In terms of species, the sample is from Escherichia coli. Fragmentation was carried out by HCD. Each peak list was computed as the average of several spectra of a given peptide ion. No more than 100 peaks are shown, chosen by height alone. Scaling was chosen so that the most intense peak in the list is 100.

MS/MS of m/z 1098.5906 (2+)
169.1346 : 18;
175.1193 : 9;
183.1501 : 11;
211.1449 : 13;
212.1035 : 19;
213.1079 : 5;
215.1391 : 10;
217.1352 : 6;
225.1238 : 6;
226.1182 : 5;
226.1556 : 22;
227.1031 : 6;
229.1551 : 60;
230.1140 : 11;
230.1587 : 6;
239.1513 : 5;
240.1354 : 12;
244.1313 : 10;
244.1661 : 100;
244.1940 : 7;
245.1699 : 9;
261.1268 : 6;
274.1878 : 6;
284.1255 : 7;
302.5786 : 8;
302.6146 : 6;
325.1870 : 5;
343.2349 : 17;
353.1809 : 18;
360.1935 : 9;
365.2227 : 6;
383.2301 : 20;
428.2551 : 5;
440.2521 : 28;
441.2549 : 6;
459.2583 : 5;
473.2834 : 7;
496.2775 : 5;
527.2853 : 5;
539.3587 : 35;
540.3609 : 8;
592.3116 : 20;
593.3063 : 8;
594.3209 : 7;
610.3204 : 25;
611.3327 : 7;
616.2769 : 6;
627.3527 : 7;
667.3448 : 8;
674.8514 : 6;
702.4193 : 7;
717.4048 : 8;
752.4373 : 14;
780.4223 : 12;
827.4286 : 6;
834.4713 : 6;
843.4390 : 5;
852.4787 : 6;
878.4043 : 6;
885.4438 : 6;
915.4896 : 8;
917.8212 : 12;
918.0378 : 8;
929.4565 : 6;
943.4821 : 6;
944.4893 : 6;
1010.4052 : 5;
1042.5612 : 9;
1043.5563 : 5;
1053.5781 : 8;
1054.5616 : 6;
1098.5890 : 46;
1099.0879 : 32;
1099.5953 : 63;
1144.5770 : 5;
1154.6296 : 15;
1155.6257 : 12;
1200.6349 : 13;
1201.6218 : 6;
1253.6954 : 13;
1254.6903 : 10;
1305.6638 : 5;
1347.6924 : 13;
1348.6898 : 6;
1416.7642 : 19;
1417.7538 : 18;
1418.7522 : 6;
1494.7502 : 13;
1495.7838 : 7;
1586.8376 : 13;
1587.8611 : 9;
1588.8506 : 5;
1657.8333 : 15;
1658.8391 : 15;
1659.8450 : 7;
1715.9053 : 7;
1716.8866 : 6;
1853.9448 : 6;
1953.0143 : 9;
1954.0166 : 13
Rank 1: E[Glu->pyro-Glu]LQKEGIYVTGFFYPVVPK (prob. 0.99)
Modified residues: cyclisation to pyroglutamate on E1 | Explained intensity: 65% | Source protein: 2-amino-3-ketobutyrate coenzyme A ligase (kbl, P0AB77) | Position in protein: 344-362 | Species: Escherichia coli | Order taken from the database: E1-L2, P15-V16, P18-K19
Assigned peaks:
y2+: 244.1661
precursor++ 2nd isotope: 1099.5953
precursor++: 1098.5890
y5+: 539.3587
precursor++ isotope: 1099.0879
b5+: 610.3204
y2-H2O+: 226.1556
b5-H2O+: 592.3116
y12+: 1416.7642
y12+ isotope: 1417.7538
b3+: 353.1809
y3+: 343.2349
y10+: 1154.6296
b14+ isotope: 1658.8391
b14+: 1657.8333
a7+: 752.4373
y11+: 1253.6954
b13+: 1494.7502
y17-H2O+: 1954.0166
b12+: 1347.6924
y14+: 1586.8376
b11+: 1200.6349
b7+: 780.4223
y10+ isotope: 1155.6257
y11+ isotope: 1254.6903
b9+: 1042.5612
b17+: 1953.0143
y14+ isotope: 1587.8611
y2+ isotope: 245.1699
int. YPV: 360.1935
a8+: 915.4896
y9+: 1053.5781
y5+ isotope: 540.3609
b5-H2O+ isotope: 593.3063
b6+: 667.3448
y6+: 702.4193
y11++: 627.3527
y15+: 1715.9053
b14+ 2nd isotope: 1659.8450
b5+ isotope: 611.3327
y15+ isotope: 1716.8866
b11+ isotope: 1201.6218
b2+: 225.1238
int. YP: 261.1268
b8+: 943.4821
y12+ 2nd isotope: 1418.7522
b16+: 1853.9448
b8+ isotope: 944.4893
b12+ isotope: 1348.6898
y14+ 2nd isotope: 1588.8506
int. KEGI: 428.2551
int. YPVV: 459.2583
y9++: 527.2853
a3+: 325.1870
b9+ isotope: 1043.5563